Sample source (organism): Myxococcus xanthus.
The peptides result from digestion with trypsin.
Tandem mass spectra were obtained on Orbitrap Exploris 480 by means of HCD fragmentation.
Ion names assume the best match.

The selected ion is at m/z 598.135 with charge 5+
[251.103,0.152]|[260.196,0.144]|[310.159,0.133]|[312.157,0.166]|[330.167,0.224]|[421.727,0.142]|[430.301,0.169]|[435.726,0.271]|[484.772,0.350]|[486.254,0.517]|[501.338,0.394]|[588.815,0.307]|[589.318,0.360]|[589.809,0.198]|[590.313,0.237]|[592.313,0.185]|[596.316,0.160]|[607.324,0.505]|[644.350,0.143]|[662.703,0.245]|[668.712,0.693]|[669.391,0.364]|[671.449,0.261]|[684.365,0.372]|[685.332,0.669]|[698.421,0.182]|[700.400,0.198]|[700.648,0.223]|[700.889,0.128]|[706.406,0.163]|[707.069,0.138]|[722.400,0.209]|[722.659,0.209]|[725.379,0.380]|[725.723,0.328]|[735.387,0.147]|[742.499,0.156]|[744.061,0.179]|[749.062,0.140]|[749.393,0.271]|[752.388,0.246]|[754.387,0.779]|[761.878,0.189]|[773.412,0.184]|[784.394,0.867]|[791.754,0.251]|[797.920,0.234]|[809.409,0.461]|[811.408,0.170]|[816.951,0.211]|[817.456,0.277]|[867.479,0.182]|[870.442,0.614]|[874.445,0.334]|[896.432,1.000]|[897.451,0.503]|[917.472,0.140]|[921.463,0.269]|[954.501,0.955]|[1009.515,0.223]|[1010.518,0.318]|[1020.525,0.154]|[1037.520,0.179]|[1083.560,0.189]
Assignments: 260.196 y(2); 430.301 y(4); 501.338 y(5); 671.449 y(7); 816.951 y(17)++; 668.712 y(21)+++; 706.406 y(22)+++; 684.365 b(6); 870.442 b(7); 435.726 b(7)++; 725.379 b(20)+++; 749.062 b(21)+++; 791.754 b(23)+++; 749.393 b(21)+++ isotope; 817.456 y(17)++ isotope
Call: TSERPLWIGSVKPNIGHTEAAAGIAGLIK 0.90
Modified residues: none; Intensity explained: 24%; Taxon: Myxococcus xanthus; Neutral mass: 2985.639 Da
Likely also present: HTIFGEVLSGYDVVEK (3+, m/z 598.31): 589.318 y(5); 685.332 b(6); 784.394 b(7); 896.432 y(8); 1009.515 y(9)